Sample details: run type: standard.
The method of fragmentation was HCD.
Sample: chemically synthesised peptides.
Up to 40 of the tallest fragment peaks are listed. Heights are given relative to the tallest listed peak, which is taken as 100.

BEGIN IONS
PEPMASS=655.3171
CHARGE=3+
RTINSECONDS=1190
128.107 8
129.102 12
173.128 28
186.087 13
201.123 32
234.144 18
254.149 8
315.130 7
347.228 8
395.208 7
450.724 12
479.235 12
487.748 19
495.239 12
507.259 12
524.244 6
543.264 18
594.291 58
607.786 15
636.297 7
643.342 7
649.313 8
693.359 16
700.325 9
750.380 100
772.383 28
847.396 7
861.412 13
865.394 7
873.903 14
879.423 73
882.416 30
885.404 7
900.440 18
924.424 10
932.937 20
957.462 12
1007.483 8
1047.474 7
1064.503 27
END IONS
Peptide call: VTAKNEEQGQEGVSC(+57.02)LSK
Reliability: near certain, 99%
Molecular formula: C79H134N24O32S; Theoretical neutral mass: 1962.9317 Da; Bond coverage: 13 of 17; Neutral mass: 1962.929 Da
Peak labels: 234.144 [y2], 347.228 [y3], 507.259 [y4], 594.291 [y5], 693.359 [y6], 750.380 [y7], 879.423 [y8], 1007.483 [y9], 1064.503 [y10], 882.416 [y16^2], 932.937 [y17^2], 201.123 [b2], 643.342 [b6], 772.383 [b7], 900.440 [b8], 450.724 [b8^2], 957.462 [b9], 479.235 [b9^2], 543.264 [b10^2], 607.786 [b11^2], 636.297 [b12^2], 129.102 [y1-H2O], 861.412 [y8-H2O], 495.239 [y9-H2O^2], 1047.474 [y10-NH3], 524.244 [y10-NH3^2], 873.903 [y16-NH3^2], 924.424 [y17-NH3^2], 254.149 [b3-H2O], 173.128 [a2], 649.313 [precursor-H2O^3], 186.087 [int. QG], 315.130 [int. EQG]